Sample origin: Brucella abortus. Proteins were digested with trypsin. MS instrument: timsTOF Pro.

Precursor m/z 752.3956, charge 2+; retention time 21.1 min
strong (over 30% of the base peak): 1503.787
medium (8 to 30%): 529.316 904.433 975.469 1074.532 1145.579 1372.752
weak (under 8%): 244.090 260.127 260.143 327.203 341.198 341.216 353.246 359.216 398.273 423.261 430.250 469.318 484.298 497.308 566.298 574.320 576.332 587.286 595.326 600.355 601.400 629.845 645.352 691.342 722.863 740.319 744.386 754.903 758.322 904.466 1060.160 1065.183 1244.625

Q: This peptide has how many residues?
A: 16 residues.

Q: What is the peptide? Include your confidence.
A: MKVAVAGDSAGEGLAK
Probability: 0.99
Next best: none

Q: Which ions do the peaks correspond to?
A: 574.320 is y6; 645.352 is y7; 904.433 is y10; 975.469 is y11; 1074.532 is y12; 1145.579 is y13; 1244.625 is y14; 1372.752 is y15; 260.143 is b2; 359.216 is b3; 430.250 is b4; 529.316 is b5; 600.355 is b6; 587.286 is b13++; 341.198 is b3-H2O; 1503.787 is p; 244.090 is internal AGD; 341.216 is internal VAVA

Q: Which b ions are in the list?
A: b2, b3, b4, b5, b6 and b13.